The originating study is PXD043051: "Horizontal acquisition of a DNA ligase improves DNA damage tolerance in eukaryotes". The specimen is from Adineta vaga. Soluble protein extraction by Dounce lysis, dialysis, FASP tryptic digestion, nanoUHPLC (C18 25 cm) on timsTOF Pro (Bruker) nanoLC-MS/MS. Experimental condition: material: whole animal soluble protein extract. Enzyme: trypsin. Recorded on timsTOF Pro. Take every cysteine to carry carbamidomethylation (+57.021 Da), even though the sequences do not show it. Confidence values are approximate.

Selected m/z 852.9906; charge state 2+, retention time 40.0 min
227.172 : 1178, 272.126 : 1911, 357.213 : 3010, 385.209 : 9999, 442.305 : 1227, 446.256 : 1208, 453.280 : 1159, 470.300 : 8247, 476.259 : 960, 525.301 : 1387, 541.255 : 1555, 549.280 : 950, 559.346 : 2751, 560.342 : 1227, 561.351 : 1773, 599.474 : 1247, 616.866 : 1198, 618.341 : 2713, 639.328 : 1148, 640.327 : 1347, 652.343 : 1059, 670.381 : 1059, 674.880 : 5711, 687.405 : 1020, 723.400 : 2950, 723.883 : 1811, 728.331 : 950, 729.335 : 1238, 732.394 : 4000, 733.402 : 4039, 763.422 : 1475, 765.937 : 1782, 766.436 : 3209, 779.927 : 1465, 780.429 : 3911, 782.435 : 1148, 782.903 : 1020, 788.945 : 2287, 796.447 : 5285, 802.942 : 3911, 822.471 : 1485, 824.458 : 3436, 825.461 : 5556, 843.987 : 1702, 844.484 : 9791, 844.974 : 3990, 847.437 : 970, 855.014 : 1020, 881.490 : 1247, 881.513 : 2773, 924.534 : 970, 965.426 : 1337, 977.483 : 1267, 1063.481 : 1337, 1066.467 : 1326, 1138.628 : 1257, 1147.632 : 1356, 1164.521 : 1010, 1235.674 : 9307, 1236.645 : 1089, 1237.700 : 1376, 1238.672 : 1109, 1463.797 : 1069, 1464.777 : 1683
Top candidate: IKDLPTNVHQLGELK - confident, 99%
Modifications: none
Chemical formula: C76H129N21O23
Error: +5.6 ppm
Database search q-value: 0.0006
Neutral mass: 1703.967 Da
Residues whose order the peaks leave open: T6-N7, G12-E13
Annotation:
- 844.484: p-NH3^2
- 1235.674: y11
- 470.300: b4
- 674.880: y12^2
- 796.447: y14^2
- 732.394: y13^2
- 824.458: y7
- 357.213: b3
- 723.400: b13^2
- 881.513: b8
- 559.346: y5
- 618.341: y11^2
- 723.883: y13-NH3^2
- 843.987: p-H2O^2
- 779.927: b14^2
- 1138.628: y10
- 442.305: a4
- 446.256: y4
- 782.435: b7
- 1463.797: y13
- 670.381: y6-NH3
- 687.405: y6
- 549.280: int. PTNVH